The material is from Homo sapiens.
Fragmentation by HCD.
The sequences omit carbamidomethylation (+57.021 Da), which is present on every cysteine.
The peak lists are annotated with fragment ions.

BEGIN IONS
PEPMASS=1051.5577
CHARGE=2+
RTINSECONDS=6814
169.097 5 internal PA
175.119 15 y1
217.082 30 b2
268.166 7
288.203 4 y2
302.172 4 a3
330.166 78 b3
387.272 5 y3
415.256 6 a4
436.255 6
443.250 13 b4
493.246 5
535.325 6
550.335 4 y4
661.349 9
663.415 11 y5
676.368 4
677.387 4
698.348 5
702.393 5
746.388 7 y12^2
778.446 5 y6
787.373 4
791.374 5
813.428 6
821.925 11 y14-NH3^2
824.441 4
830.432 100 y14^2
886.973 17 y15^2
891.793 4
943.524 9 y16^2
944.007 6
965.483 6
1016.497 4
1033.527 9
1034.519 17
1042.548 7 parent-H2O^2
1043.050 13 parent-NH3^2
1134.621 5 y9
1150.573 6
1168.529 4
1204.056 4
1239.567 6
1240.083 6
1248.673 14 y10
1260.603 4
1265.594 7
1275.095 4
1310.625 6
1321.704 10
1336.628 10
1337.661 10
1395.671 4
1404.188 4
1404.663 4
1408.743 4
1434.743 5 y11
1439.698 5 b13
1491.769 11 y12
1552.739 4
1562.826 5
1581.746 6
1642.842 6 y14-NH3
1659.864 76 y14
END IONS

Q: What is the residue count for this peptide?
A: It contains 18 residues.

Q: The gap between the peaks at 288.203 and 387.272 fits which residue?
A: The step is 99.069; valine (V) has residue mass 99.068 and matches it.

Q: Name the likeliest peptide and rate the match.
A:
- SELLPAGWNNNKDLYVLR (secure)

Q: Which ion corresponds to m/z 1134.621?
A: m/z 1134.621 is due to y9, that is, the last 9 residues (NNKDLYVLR), charge 1+.

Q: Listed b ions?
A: b2, b3, b4 and b13.

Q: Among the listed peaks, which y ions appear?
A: y1, y2, y3, y4, y5, y6, y9, y10, y11, y12, y14, y15 and y16.

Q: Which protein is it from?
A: Proteasome inhibitor PI31 subunit (PSMF1, Q92530), residues 51 to 68.